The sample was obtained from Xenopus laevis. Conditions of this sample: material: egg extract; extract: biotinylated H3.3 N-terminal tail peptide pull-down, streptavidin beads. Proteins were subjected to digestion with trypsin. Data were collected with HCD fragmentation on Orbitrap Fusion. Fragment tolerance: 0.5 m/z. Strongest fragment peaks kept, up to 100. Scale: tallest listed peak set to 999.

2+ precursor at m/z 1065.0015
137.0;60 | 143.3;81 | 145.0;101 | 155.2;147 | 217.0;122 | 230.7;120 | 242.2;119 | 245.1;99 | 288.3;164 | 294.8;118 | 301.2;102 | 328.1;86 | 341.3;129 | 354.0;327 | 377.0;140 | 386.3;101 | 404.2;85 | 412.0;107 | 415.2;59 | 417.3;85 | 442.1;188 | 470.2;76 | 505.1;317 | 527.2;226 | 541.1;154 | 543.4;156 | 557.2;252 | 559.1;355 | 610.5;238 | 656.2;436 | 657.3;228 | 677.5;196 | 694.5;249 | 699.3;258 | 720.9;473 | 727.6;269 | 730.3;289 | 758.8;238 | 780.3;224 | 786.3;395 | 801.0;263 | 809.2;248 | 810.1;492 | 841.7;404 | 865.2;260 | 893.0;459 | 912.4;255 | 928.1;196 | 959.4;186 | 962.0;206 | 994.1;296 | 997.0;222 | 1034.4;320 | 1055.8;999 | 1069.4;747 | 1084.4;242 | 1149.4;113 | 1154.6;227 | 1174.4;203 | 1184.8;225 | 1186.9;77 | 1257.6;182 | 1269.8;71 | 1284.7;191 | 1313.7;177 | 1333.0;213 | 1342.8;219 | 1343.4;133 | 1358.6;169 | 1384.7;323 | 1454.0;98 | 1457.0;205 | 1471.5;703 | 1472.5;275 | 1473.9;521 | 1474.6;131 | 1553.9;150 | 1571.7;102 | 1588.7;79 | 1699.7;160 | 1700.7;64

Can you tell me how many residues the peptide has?
Number of residues: 21.

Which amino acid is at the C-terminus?
K = lysine.

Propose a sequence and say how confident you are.
AATGEEVSAEDLGGADLHCRK, very strong, 99%

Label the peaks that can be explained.
301.2 [b4] | 412.0 [b5-H2O] | 541.1 [b6-H2O] | 543.4 [y4] | 559.1 [b6] | 656.2 [y5] | 657.3 [y5 isotope] | 786.3 [y15 2+] | 994.1 [y19 2+] | 1055.8 [parent-H2O 2+] | 1069.4 [y10] | 1313.7 [y12] | 1358.6 [b15] | 1384.7 [y13] | 1471.5 [y14] | 1472.5 [y14 isotope] | 1699.7 [y16] | 1700.7 [y16 isotope]

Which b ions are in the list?
b4, b6 and b15.